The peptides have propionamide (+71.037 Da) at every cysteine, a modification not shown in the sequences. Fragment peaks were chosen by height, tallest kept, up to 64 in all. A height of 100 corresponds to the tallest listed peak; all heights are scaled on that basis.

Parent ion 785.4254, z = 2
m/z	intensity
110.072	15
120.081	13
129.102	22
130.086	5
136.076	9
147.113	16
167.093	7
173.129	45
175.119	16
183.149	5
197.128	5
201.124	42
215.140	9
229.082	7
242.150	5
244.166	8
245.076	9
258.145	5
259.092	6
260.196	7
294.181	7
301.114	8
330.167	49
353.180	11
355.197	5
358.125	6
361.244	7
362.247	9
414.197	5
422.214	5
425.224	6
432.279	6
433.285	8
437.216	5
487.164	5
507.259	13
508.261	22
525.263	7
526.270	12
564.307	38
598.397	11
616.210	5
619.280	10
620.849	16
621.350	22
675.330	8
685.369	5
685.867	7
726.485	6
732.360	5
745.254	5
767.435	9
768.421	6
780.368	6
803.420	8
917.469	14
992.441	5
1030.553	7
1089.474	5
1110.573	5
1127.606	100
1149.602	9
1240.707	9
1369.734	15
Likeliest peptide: TVELPLNKEEIER, probability 99%
Mods: none
Calculated monoisotopic mass: 1568.8410 Da
Cleavages seen: 8 of 12
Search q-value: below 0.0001
Source protein: U3 small nucleolar RNA-associated protein 14 homolog A (UTP14A, Q9BVJ6)
Residues: 115-127
Peak annotations:
175.119 → y1
675.330 → y5
803.420 → y6
917.469 → y7
1030.553 → y8
1127.606 → y9
564.307 → y9++
620.849 → y10++
1369.734 → y11
685.369 → y11++
201.124 → b2
330.167 → b3
767.435 → b7
1110.573 → y9-NH3
173.129 → a2
258.145 → int. KE
259.092 → int. EE
621.350 → y10++ isotope
685.867 → y11++ isotope

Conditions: Source species: Homo sapiens. For digestion, trypsin was used. These are HCD spectra acquired on Q Exactive HF.